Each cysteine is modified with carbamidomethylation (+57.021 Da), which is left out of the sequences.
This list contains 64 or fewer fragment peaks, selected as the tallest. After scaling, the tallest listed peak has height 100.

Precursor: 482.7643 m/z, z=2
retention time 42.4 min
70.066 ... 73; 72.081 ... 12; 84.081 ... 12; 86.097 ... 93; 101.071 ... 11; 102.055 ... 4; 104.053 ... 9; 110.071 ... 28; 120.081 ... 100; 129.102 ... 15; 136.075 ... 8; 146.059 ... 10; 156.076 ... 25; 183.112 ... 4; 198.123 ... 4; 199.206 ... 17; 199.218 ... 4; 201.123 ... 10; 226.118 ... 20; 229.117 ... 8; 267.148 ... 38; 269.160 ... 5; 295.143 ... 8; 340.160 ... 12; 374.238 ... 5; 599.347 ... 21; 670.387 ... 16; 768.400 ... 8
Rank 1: FFAPQNLK - 50%
Measured neutral mass: 963.514 Da
Peak labels:
| m/z | ion |
|---|---|
| 374.238 | y3 |
| 599.347 | y5 |
| 670.387 | y6 |
| 295.143 | b2 |
| 129.102 | y1-H2O |
| 267.148 | a2 |
| 198.123 | int. PQ-CO |
| 226.118 | int. PQ |
| 340.160 | int. PQN |
| 70.066 | P immonium |
| 84.081 | K-NH3 immonium |
| 86.097 | L/I immonium |
| 101.071 | Q immonium |
| 120.081 | F immonium |

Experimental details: Species of origin: Bos taurus. Proteins were proteolysed with trypsin. Data acquired on Q Exactive.